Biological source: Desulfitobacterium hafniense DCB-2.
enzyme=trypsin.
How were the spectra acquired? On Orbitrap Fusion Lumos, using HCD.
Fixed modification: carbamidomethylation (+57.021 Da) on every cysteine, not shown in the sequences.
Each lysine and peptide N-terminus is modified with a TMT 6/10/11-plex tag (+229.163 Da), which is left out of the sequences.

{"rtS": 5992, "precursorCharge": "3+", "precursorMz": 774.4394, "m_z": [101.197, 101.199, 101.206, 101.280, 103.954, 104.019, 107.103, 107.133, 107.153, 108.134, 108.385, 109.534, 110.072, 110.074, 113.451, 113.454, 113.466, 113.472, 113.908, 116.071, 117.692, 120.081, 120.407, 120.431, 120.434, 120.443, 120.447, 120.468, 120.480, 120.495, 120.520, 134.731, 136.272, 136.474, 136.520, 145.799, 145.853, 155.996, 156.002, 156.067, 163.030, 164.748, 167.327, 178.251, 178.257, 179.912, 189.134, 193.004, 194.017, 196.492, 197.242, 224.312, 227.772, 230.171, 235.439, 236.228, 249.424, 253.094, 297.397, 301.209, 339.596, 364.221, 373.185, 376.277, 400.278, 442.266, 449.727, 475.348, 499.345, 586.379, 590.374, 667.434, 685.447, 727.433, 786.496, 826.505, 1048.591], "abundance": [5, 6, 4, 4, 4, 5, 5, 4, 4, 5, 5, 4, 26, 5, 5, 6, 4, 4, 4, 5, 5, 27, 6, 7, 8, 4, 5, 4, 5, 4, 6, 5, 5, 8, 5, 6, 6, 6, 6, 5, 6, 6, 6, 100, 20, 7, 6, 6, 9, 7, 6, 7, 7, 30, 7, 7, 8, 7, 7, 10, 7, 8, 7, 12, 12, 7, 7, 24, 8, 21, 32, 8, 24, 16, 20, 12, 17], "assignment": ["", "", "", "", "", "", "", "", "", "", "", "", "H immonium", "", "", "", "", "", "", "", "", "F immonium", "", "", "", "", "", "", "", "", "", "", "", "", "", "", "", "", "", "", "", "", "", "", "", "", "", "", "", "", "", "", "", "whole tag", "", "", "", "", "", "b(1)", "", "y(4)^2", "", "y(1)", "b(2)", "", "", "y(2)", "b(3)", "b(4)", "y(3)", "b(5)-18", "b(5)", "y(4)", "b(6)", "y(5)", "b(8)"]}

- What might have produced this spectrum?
  AVVSVTFDNSFVVHDVK (high)

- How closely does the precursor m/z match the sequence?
  The error is +5.6 ppm relative to the theoretical m/z of 774.4350.

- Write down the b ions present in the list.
  b1, b2, b3, b4, b5, b6 and b8.

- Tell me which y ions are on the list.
  y1, y2, y3, y4 and y5.